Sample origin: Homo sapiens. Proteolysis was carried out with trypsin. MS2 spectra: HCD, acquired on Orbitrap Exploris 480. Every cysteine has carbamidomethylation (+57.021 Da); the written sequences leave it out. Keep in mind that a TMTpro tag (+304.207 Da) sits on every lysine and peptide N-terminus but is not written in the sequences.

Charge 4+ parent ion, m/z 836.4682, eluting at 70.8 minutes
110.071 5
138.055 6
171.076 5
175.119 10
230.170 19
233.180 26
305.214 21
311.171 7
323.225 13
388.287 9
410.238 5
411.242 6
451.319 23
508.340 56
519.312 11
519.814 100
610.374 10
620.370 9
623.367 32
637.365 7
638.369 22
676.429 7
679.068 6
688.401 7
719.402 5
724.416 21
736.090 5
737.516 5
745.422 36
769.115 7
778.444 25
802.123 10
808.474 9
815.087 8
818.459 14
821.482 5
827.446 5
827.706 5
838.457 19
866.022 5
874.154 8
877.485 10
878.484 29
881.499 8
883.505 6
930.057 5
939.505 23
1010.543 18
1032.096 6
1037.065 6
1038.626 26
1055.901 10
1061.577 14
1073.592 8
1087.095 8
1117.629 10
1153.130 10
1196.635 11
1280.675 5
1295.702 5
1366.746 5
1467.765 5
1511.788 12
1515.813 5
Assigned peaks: 451.319 (y1 +K), 508.340 (y2 +G), 623.367 (y3 +D), 724.416 (y4 +T), 838.457 (y5 +N), 939.505 (y6 +T), 1010.543 (y7 +A), 1280.675 (y10 +GNV), 1153.130 (y16++), 737.516 (b1 +K), 1038.626 (b3 +WD), 519.814 (b3++), 866.022 (b6++ +PYK), 930.057 (b7++ +Q), 620.370 (b7+++), 1032.096 (b9++ +GF), 688.401 (b9+++), 1117.629 (b11++ +GN), 745.422 (b11+++), 778.444 (b12+++ +V), 802.123 (b13+++ +A), 821.482 (internal PYKQ), 305.214 (tag ion)
Peptide candidates:
#1 KWDPYKQGFGNVATNTDGK, very strong, 99%
Precursor error: -2.3 ppm
Cleavages seen: 13 of 18
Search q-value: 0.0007
Taxon: Homo sapiens
Measured neutral mass: 3341.844 Da
Order taken from the database: W2-D3, P4-K6, G8-F9, G10-N11